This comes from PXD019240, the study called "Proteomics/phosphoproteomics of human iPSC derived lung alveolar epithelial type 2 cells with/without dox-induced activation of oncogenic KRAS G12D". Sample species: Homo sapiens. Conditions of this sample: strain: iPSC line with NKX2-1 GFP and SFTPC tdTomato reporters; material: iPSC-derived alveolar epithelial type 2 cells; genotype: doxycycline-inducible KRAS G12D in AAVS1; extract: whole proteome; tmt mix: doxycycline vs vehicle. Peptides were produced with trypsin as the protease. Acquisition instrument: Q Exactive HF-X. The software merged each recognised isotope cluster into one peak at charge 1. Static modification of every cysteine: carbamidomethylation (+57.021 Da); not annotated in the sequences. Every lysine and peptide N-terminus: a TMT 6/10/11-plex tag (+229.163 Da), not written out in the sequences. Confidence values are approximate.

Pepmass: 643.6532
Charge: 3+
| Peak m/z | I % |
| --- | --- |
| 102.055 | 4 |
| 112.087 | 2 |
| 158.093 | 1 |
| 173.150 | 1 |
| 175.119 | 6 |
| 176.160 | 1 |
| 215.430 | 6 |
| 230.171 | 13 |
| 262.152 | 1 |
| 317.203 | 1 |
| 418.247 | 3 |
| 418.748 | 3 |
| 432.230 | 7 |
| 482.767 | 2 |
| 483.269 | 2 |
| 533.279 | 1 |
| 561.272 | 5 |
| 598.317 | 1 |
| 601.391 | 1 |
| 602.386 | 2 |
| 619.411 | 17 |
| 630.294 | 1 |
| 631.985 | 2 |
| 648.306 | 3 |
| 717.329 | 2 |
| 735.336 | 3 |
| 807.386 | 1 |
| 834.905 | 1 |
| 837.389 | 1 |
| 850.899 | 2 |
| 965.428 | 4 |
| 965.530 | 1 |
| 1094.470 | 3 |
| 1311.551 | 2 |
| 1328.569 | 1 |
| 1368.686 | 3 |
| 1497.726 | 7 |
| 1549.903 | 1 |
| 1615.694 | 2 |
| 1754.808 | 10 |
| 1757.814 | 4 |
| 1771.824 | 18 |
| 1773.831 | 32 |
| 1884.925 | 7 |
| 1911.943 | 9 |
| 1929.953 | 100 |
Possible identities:
1. SDESSTEETDKSR (0.99)
PTMs: only the fixed ones; Monoisotopic mass: 1927.9376 Da; Precursor mass error: +0.1 ppm; Organism: Homo sapiens
Assignments:
Imm-E	102.06
Imm-R-NH3	112.09
y1-NH3	158.09
y1	175.12
tag ion	230.17
y2	262.15
b1	317.20
y5++	418.25
y5++ isotope	418.75
b2	432.23
y6++	482.77
y6++ isotope	483.27
a3	533.28
b3	561.27
y3-NH3	602.39
y3	619.41
b4-H2O	630.29
b4	648.31
b5-H2O	717.33
b5	735.34
b7	965.43
b8	1094.47
y10	1368.69
y11	1497.73